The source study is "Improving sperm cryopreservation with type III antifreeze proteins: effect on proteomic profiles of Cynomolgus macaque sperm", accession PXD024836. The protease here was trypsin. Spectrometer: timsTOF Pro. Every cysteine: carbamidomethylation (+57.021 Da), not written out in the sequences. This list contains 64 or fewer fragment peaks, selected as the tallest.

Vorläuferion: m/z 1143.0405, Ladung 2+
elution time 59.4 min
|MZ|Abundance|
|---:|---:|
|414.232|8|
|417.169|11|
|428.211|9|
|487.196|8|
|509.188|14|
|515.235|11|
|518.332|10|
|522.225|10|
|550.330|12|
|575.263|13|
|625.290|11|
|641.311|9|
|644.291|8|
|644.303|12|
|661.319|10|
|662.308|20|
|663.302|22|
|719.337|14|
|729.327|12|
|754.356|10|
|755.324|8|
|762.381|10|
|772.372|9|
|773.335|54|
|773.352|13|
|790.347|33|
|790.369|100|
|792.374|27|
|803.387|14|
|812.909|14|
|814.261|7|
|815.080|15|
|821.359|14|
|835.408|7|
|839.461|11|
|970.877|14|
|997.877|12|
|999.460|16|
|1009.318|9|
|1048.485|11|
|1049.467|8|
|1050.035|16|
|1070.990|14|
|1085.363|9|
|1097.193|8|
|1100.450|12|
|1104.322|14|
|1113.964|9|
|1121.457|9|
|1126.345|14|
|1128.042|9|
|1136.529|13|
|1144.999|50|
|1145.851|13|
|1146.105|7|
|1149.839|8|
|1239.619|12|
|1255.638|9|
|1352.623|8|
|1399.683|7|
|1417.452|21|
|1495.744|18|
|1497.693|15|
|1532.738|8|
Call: LNEASFQPPPGVNICDVNWK (0.90)
Calculated mass: 2284.0947 Da
Share of listed intensity explained: 23%
Bond coverage: 6 of 19
Neutral mass: 2284.066 Da
Fragment matches: 790.369 [b7], 662.308 [b6], 1495.744 [y13], 821.359 [y6], 803.387 [y14-H2O++], 773.352 [b7-NH3], 644.303 [b6-H2O], 1048.485 [y8], 661.319 [y5], 428.211 [b4]